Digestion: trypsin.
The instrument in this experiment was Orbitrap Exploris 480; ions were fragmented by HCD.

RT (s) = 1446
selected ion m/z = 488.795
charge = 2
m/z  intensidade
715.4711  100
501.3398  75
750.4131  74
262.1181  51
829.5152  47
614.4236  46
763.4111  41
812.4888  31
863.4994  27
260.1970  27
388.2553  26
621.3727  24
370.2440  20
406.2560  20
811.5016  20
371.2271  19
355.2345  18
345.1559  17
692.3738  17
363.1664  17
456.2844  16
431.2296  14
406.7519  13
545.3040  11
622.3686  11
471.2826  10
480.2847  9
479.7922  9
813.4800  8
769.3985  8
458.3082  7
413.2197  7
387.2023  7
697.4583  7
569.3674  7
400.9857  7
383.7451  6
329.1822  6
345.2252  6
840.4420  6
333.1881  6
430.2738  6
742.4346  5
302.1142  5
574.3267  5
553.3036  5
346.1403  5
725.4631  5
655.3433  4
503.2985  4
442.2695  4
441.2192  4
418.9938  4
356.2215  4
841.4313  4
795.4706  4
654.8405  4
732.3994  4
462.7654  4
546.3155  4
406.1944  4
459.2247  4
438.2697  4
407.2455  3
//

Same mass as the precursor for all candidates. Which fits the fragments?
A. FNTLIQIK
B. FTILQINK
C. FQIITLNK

A

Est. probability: 99%
Assignments: y2 260.1970, b2 262.1181, int(NTL) 329.1822, b3-H2O 345.1559, b3-NH3 346.1403, int(LIQ) 355.2345, b3 363.1664, y3-H2O 370.2440, y3-NH3 371.2271, y3 388.2553, y7-H2O 2+ 406.2560, y7-NH3 2+ 406.7519, int(NTLI) 442.2695, int(TLIQ) 456.2844, b4-NH3 459.2247, p-H2O 2+ 479.7922, p-NH3 2+ 480.2847, y4 501.3398, y5 614.4236, y6-H2O 697.4583, y6 715.4711, y7-H2O 811.5016, y7-NH3 812.4888, y7 829.5152
Apparently also in the isolation window: ILEYLAVR/2 at m/z 488.80, with y3 345.2252, y4 458.3082, y5 621.3727, y6 750.4131, y7 863.4994